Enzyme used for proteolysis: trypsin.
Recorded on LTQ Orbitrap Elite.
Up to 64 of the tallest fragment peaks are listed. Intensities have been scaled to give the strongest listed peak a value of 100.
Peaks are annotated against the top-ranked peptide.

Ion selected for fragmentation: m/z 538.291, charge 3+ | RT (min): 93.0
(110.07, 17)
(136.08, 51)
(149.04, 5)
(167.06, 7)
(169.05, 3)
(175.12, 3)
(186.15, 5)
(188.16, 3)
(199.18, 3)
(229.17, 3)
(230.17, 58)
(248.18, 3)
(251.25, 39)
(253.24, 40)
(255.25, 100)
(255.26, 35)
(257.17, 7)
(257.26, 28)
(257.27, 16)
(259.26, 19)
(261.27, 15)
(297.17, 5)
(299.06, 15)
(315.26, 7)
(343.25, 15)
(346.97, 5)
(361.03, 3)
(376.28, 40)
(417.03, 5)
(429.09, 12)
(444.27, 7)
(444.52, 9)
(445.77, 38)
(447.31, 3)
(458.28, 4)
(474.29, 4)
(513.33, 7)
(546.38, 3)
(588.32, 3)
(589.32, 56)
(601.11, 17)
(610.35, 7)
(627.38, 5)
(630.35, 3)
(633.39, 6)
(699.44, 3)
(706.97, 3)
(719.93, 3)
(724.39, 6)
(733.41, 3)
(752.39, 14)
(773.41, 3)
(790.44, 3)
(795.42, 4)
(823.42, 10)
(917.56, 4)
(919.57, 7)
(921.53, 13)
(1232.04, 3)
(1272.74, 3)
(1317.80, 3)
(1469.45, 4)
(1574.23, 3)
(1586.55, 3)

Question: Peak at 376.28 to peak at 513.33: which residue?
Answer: Gap of 137.05 observed, consistent with residue mass 137.06 for histidine (H).

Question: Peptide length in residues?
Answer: It contains 9 residues.

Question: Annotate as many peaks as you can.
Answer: 110.07 H immonium, 136.08 Y immonium, 230.17 whole tag, 257.17 y2^2, 315.26 a1, 343.25 b1, 376.28 y1, 474.29 b2, 513.33 y2, 589.32 b3, 610.35 y3-NH3, 627.38 y3, 724.39 a4, 752.39 b4, 773.41 y4-NH3, 790.44 y4, 795.42 a5, 823.42 b5

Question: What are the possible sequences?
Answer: [+229.1629]-IMDYAYNHK[+229.1629] (99%)